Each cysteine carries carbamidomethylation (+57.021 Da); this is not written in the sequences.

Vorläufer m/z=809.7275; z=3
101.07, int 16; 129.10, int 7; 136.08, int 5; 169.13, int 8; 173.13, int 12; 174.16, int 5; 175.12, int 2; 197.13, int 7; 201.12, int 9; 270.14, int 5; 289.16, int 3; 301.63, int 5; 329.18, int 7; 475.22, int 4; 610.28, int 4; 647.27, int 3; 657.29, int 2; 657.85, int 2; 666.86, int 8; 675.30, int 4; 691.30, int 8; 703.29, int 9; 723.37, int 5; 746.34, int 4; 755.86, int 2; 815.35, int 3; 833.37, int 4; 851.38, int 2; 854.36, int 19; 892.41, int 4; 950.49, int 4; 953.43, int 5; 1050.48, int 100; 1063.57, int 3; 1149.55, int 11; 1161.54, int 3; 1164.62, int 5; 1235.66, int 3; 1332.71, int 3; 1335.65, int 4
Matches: {"SLQPDTSYTVSVVPVYSEGEGGR": 0.99}
Modified residues: none; Elemental formula: C105H163N27O39; Theoretical neutral mass: 2426.1601 Da; Error: +0.2 ppm; Intensity explained: 71%; Observed mass: 2426.161 Da; Residues whose order the peaks leave open: S1-L2, P4-Y8, T9-V10, S11-V12, S17-E18, G19-E20
Peak labels:
- Q immonium, 101.07
- Y immonium, 136.08
- internal VP-CO, 169.13
- a2, 173.13
- y1, 175.12
- internal VP, 197.13
- b2, 201.12
- y3, 289.16
- b3, 329.18
- y5, 475.22
- y7, 691.30
- y8, 854.36
- b8, 892.41
- y9, 953.43
- y10, 1050.48
- y11, 1149.55
- b11-H2O, 1161.54
- y13, 1335.65

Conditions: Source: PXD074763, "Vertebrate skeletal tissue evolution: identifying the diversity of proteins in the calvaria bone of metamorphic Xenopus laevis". The sample was obtained from Xenopus laevis. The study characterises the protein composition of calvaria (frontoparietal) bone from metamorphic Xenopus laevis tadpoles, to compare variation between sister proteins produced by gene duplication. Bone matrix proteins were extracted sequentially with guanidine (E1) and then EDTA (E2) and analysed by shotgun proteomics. Recorded for this sample: material: calvaria bone (frontoparietal); time: stage NF60 (metamorphic tadpole). The protease here was trypsin. Instrument of acquisition: Q Exactive HF-X. Peaks come from MaxQuant's processed lists, in which most multiply charged fragments are given as 1+.